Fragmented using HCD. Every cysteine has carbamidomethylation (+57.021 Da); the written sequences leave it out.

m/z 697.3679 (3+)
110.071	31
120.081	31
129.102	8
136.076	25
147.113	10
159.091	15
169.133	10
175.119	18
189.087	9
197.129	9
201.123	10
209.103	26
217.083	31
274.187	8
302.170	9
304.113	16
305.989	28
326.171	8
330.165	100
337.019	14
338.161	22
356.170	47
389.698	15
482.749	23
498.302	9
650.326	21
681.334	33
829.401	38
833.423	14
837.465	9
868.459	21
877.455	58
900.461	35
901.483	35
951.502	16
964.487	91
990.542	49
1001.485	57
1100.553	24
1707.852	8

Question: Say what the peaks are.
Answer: 110.071 Imm-H, 120.081 Imm-F, 129.102 y(1)-H2O, 147.113 y(1), 169.133 internal-PV-CO, 189.087 internal-SE-CO, 197.129 internal-PV, 201.123 internal-VT, 217.083 internal-SE, 326.171 internal-PVE, 338.161 b(3)-H2O, 356.170 b(3), 389.698 b(7)++, 498.302 y(4), 681.334 b(6), 829.401 y(7), 877.455 b(8), 990.542 b(9), 1001.485 y(9), 1100.553 y(10)

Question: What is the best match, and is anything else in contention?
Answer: AFHPVEPVLVTASEDHTLK (99%)